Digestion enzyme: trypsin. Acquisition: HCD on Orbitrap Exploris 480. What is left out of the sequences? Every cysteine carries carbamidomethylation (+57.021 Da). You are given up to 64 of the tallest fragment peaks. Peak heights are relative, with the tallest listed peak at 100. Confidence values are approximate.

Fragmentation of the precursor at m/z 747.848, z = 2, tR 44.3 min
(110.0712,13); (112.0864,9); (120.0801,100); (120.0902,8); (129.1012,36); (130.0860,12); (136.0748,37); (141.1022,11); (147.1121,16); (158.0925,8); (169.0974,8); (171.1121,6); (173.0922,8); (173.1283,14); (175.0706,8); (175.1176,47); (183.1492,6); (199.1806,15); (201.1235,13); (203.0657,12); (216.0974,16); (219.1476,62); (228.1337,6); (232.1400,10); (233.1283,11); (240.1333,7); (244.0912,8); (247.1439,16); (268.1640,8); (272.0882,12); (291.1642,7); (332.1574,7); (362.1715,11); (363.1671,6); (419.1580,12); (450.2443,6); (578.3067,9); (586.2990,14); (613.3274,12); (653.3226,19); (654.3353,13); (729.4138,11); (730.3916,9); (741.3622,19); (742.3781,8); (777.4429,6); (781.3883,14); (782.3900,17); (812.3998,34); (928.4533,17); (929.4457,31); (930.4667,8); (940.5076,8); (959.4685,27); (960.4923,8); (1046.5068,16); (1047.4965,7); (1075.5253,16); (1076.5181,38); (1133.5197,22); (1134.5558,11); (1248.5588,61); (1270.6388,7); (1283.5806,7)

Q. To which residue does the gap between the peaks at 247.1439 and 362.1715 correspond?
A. Observed 115.0276, residue mass 115.0269, matched to aspartate (D).

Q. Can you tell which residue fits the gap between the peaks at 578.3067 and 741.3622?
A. Gap of 163.0555 observed, consistent with residue mass 163.0633 for tyrosine (Y).

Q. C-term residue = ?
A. R = arginine.

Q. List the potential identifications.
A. FVDSSFAYQAFGR (99%)

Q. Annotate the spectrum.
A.
m/z 175.1176: y1
m/z 232.1400: y2
m/z 450.2443: y4
m/z 578.3067: y5
m/z 741.3622: y6
m/z 812.3998: y7
m/z 959.4685: y8
m/z 1046.5068: y9
m/z 1133.5197: y10
m/z 1248.5588: y11
m/z 247.1439: b2
m/z 362.1715: b3
m/z 158.0925: y1-NH3
m/z 219.1476: a2
m/z 175.0706: internal SS
m/z 203.0657: internal DS
m/z 363.1671: internal AYQ
m/z 112.0864: immonium R-NH3
m/z 120.0801: immonium F
m/z 136.0748: immonium Y